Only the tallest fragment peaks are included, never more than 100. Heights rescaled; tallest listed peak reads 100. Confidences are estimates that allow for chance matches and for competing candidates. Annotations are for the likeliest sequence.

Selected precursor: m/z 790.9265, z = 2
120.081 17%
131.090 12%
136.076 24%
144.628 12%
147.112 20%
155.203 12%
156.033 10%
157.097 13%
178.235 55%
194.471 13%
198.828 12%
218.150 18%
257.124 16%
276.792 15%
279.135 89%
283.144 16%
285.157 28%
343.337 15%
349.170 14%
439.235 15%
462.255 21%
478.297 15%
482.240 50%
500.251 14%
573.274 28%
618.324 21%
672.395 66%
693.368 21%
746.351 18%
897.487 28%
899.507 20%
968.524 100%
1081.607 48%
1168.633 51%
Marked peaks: 120.081 F immonium; 136.076 Y immonium; 147.112 y(1); 157.097 b(1); 218.150 y(2); 257.124 int(QQ); 285.157 b(2); 478.297 y(4); 482.240 b(4)-H2O; 500.251 b(4); 897.487 y(7); 968.524 y(8); 1081.607 y(9); 1168.633 y(10)
Interpretation: (carb)-LQQSLAYQQFLAK (probable, 90%)
PTMs: carbamylation on the N-terminus | Formula: C72H113N19O21 | Precursor error: +1.6 ppm | Explained intensity: 48% | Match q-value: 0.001 | Observed mass: 1579.838 Da

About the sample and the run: The study covers Spodoptera frugiperda and Trichoplusia ni. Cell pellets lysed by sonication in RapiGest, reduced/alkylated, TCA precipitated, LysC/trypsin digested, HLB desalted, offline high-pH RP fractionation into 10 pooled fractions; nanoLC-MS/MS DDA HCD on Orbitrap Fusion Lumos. The proteins had been digested by trypsin. Where isotope peaks gave a fragment's charge, it was converted to its singly charged m/z.